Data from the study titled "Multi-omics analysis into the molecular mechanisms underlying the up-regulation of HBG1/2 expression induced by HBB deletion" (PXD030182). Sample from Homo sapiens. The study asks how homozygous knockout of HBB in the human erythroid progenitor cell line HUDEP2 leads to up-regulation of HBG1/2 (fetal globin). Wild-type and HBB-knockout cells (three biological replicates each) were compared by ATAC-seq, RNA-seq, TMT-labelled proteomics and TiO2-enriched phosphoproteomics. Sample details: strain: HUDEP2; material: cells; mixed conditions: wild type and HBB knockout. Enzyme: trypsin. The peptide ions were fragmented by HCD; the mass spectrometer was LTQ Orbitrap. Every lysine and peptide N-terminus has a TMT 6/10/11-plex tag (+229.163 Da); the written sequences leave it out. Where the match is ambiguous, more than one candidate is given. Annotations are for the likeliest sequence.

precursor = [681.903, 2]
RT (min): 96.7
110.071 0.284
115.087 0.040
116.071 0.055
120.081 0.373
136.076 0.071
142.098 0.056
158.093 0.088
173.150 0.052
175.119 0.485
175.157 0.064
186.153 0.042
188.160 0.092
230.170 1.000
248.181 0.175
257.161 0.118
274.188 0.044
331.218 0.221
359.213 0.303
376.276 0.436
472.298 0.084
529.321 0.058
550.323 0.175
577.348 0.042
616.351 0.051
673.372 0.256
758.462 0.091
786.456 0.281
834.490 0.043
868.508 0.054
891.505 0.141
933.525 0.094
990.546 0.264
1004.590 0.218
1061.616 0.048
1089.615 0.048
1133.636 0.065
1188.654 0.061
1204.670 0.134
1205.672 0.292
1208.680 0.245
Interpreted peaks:
mz,ion
175.119,y1 +R
274.188,y2 +V
577.348,y5 +FGV
834.490,y8 +SGL
891.505,y9 +G
1004.590,y10 +L
359.213,b1 +E
472.298,b2 +L
529.321,b3 +G
616.351,b4 +S
673.372,b5 +G
786.456,b6 +L
933.525,b7 +F
990.546,b8 +G
1089.615,b9 +V
158.093,y1-NH3
257.161,y2-NH3
331.218,a1
758.462,a6
1061.616,a9
120.081,imm(F)
230.170,whole tag
Candidate: ELGSGLFGVVR
Estimated confidence: 99%
Modified residues: only the fixed ones | Formula: C59[13C]4H104N15[15N]O17 | Calculated mass: 1361.7870 Da | Backbone bonds with an ion: 10 of 10 | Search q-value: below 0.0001 | Source protein: Tyrosine-protein kinase Tec (TEC, P42680) | Location: 375-385 | Protein's organism: Homo sapiens | Stretches of unproven order: none